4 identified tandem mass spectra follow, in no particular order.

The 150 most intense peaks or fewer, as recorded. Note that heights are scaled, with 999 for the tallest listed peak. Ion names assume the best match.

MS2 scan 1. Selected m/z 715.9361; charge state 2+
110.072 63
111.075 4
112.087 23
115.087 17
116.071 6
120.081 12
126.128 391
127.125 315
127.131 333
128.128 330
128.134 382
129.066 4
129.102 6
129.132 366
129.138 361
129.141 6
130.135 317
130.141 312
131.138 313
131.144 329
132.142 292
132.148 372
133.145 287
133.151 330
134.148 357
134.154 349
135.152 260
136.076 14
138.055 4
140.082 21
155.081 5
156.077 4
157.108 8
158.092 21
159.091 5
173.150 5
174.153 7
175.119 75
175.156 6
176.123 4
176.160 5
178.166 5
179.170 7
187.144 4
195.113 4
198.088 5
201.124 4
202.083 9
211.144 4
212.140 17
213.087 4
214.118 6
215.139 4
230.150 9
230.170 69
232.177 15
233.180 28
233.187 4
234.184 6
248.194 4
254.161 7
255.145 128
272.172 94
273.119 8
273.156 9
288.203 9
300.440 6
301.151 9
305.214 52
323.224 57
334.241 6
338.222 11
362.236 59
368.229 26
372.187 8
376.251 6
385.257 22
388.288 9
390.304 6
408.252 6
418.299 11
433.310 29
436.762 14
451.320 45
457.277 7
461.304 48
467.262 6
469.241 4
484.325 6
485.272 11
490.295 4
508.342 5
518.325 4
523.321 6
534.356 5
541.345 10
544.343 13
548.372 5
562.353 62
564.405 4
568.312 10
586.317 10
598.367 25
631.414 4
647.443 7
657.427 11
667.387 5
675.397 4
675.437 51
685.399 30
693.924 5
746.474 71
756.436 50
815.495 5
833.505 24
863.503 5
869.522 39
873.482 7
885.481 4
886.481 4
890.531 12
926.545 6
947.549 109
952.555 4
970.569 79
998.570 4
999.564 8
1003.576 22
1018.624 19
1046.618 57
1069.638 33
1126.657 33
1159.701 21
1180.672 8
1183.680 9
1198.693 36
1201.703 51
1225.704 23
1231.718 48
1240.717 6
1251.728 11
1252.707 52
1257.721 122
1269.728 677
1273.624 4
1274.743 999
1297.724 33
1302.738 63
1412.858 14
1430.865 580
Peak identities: 175.119 (y1 +R), 272.172 (y2 +P), 385.257 (y3 +L), 484.325 (y4 +V), 541.345 (y5 +G), 598.367 (y6 +G), 685.399 (y7 +S), 756.436 (y8 +A), 869.522 (y9 +I), 970.569 (y10 +T), 1069.638 (y11 +V), 362.236 (b1 +[+304.2071]-G), 461.304 (b2 +V), 562.353 (b3 +T), 675.437 (b4 +I), 746.474 (b5 +A), 833.505 (b6 +S), 890.531 (b7 +G), 947.549 (b8 +G), 1046.618 (b9 +V), 1159.701 (b10 +L), 157.108 (y1-H2O), 158.092 (y1-NH3), 254.161 (y2-H2O), 255.145 (y2-NH3), 368.229 (y3-NH3), 667.387 (y7-H2O), 952.555 (y10-H2O), 544.343 (b3-H2O), 657.427 (b4-H2O), 815.495 (b6-H2O), 334.241 (a1), 433.310 (a2), 534.356 (a3), 647.443 (a4), 1018.624 (a9), 1430.865 (precursor), 202.083 (SGG internal), 214.118 (GGV internal), 273.119 (ASGG internal), 301.151 (SGGV internal), 112.087 (imm R-NH3), 305.214 (cleaved tag), 126.128 (tag reporter), 127.125 (tag reporter), 127.131 (tag reporter), 128.128 (tag reporter), 128.134 (tag reporter), 129.132 (tag reporter), 129.138 (tag reporter), 129.141 (tag reporter), 130.135 (tag reporter), 130.141 (tag reporter), 131.138 (tag reporter), 131.144 (tag reporter), 132.142 (tag reporter), 132.148 (tag reporter), 133.145 (tag reporter), 133.151 (tag reporter), 134.148 (tag reporter), 134.154 (tag reporter), 135.152 (tag reporter), 176.123 (y1 iso1)
Top candidate: [+304.2071]-GVTIASGGVLPR [99%]

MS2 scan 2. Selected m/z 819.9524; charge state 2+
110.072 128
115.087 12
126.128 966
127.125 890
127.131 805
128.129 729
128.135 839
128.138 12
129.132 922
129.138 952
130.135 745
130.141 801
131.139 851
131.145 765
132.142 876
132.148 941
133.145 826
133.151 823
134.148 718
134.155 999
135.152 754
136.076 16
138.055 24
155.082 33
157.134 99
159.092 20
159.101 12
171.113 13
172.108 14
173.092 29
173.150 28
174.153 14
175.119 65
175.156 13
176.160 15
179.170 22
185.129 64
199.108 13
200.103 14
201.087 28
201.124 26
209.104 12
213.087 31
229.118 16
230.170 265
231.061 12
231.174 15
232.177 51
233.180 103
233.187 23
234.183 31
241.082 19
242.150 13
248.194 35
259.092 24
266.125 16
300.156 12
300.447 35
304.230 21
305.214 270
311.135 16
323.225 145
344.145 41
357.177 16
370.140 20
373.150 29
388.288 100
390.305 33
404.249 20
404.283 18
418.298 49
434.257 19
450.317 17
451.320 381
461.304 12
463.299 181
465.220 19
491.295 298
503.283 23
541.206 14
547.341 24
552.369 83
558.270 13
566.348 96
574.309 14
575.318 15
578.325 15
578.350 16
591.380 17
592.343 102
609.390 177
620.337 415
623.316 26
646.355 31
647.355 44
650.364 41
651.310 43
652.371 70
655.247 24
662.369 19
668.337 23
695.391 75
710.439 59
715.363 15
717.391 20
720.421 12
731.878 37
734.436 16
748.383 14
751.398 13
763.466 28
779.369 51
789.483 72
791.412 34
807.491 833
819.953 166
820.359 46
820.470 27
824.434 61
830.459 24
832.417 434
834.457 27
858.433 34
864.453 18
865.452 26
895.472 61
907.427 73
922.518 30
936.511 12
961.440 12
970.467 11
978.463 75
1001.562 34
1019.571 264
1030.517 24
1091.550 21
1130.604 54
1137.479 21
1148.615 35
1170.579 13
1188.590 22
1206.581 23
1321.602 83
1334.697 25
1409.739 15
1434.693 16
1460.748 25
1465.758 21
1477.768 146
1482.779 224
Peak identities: 451.320 (y1 +K[+304.2071]), 552.369 (y2 +T), 609.390 (y3 +G), 710.439 (y4 +T), 807.491 (y5 +P), 404.249 (y5++), 922.518 (y6 +D), 1019.571 (y7 +P), 1148.615 (y8 +E), 491.295 (b1 +[+304.2071]-W), 620.337 (b2 +E), 717.391 (b3 +P), 832.417 (b4 +D), 1030.517 (b6 +PT), 1188.590 (b8 +GT), 591.380 (y3-H2O), 789.483 (y5-H2O), 1001.562 (y7-H2O), 1130.604 (y8-H2O), 1170.579 (b8-H2O), 463.299 (a1), 592.343 (a2), 819.953 (precursor++), 171.113 (PT-CO internal), 199.108 (PT internal), 213.087 (PD internal), 357.177 (PTGT internal), 159.092 (imm W), 305.214 (cleaved tag), 126.128 (tag reporter), 127.125 (tag reporter), 127.131 (tag reporter), 128.129 (tag reporter), 128.135 (tag reporter), 128.138 (tag reporter), 129.132 (tag reporter), 129.138 (tag reporter), 130.135 (tag reporter), 130.141 (tag reporter), 131.139 (tag reporter), 131.145 (tag reporter), 132.142 (tag reporter), 132.148 (tag reporter), 133.145 (tag reporter), 133.151 (tag reporter), 134.148 (tag reporter), 134.155 (tag reporter), 135.152 (tag reporter)
Top candidate: [+304.2071]-WEPDPTGTK[+304.2071] [99%]

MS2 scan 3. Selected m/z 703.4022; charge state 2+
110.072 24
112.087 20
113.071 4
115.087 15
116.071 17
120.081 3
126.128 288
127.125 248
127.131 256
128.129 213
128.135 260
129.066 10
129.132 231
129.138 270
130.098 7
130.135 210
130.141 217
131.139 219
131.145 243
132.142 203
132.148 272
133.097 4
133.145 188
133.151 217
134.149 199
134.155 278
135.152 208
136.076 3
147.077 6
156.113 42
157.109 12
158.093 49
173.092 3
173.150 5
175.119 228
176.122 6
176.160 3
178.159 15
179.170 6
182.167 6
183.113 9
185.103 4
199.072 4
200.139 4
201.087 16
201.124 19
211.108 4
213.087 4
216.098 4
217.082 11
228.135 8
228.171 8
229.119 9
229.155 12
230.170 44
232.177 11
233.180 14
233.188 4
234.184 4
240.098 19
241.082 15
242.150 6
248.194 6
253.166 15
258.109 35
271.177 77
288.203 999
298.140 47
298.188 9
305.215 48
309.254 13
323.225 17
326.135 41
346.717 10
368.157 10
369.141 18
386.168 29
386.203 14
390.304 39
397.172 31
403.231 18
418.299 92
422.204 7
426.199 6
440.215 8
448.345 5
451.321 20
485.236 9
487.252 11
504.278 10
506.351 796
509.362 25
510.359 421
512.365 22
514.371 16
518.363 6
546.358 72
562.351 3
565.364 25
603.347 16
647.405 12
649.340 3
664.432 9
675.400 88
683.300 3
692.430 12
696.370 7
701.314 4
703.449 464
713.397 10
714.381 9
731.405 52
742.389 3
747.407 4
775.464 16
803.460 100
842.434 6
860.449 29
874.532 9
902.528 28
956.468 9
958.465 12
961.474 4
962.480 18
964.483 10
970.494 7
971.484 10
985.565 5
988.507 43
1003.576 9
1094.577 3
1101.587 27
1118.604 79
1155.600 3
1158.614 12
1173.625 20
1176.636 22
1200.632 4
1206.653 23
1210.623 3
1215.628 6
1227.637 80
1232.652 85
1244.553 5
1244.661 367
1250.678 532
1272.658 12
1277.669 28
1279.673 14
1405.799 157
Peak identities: 175.119 (y1 +R), 288.203 (y2 +L), 403.231 (y3 +D), 504.278 (y4 +T), 603.347 (y5 +V), 731.405 (y6 +Q), 860.449 (y7 +E), 988.507 (y8 +Q), 418.299 (b1 +[+304.2071]-L), 546.358 (b2 +Q), 675.400 (b3 +E), 803.460 (b4 +Q), 902.528 (b5 +V), 1003.576 (b6 +T), 1118.604 (b7 +D), 157.109 (y1-H2O), 158.093 (y1-NH3), 271.177 (y2-NH3), 386.203 (y3-NH3), 487.252 (y4-NH3), 713.397 (y6-H2O), 714.381 (y6-NH3), 842.434 (y7-H2O), 970.494 (y8-H2O), 971.484 (y8-NH3), 985.565 (b6-H2O), 390.304 (a1), 518.363 (a2), 647.405 (a3), 775.464 (a4), 874.532 (a5), 1405.799 (precursor), 368.157 (QEQ-H2O internal), 386.168 (QEQ internal), 485.236 (QEQV internal), 112.087 (imm R-NH3), 305.215 (cleaved tag), 126.128 (tag reporter), 127.125 (tag reporter), 127.131 (tag reporter), 128.129 (tag reporter), 128.135 (tag reporter), 129.132 (tag reporter), 129.138 (tag reporter), 130.135 (tag reporter), 130.141 (tag reporter), 131.139 (tag reporter), 131.145 (tag reporter), 132.142 (tag reporter), 132.148 (tag reporter), 133.145 (tag reporter), 133.151 (tag reporter), 134.149 (tag reporter), 134.155 (tag reporter), 135.152 (tag reporter), 176.122 (y1 iso1)
Top candidate: [+304.2071]-LQEQVTDLR [99%]

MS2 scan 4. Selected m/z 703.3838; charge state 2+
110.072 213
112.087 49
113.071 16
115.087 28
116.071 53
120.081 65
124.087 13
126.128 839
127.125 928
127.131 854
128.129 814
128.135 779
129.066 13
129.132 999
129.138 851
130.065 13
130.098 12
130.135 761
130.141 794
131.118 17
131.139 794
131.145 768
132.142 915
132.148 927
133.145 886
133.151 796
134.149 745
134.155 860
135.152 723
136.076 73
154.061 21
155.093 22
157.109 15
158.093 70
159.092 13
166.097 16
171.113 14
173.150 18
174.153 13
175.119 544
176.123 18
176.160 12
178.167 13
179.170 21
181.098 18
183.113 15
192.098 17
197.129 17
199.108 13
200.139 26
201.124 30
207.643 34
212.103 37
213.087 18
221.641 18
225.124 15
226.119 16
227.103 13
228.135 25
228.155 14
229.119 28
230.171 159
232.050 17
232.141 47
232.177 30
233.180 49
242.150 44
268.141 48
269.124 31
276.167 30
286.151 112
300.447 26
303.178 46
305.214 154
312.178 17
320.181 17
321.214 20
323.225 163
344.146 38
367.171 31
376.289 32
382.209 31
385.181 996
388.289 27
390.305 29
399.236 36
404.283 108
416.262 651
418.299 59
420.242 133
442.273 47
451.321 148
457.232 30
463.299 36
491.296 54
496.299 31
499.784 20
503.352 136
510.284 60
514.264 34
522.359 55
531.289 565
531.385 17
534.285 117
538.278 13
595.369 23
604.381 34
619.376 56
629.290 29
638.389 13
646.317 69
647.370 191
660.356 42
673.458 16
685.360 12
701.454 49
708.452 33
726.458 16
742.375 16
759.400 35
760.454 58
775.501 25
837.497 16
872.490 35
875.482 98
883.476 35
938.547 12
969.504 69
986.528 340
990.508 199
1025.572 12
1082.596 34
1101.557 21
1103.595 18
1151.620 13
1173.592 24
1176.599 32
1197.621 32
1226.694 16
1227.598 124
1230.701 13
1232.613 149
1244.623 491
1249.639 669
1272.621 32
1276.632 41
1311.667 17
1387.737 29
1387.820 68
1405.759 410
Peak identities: 175.119 (y1 +R), 303.178 (y2 +Q), 416.262 (y3 +L), 531.289 (y4 +D), 646.317 (y5 +D), 759.400 (y6 +L), 872.490 (y7 +L), 986.528 (y8 +N), 420.242 (b1 +[+304.2071]-D), 534.285 (b2 +N), 647.370 (b3 +L), 760.454 (b4 +L), 875.482 (b5 +D), 990.508 (b6 +D), 1103.595 (b7 +L), 157.109 (y1-H2O), 158.093 (y1-NH3), 286.151 (y2-NH3), 399.236 (y3-NH3), 514.264 (y4-NH3), 629.290 (y5-NH3), 742.375 (y6-NH3), 969.504 (y8-NH3), 619.376 (a3), 1405.759 (precursor), 344.146 (LDD internal), 457.232 (LLDD internal), 112.087 (imm R-NH3), 305.214 (cleaved tag), 126.128 (tag reporter), 127.125 (tag reporter), 127.131 (tag reporter), 128.129 (tag reporter), 128.135 (tag reporter), 129.132 (tag reporter), 129.138 (tag reporter), 130.135 (tag reporter), 130.141 (tag reporter), 131.139 (tag reporter), 131.145 (tag reporter), 132.142 (tag reporter), 132.148 (tag reporter), 133.145 (tag reporter), 133.151 (tag reporter), 134.149 (tag reporter), 134.155 (tag reporter), 135.152 (tag reporter), 176.123 (y1 iso1)
Top candidate: [+304.2071]-DNLLDDLQR [99%]

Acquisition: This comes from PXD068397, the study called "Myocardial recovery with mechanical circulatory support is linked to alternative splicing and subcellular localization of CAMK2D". Sample: Homo sapiens. Digestion protease: trypsin. Measurements were performed with Q Exactive HF-X as the instrument. Fragments with a clear isotope pattern were recalculated as singly charged ions.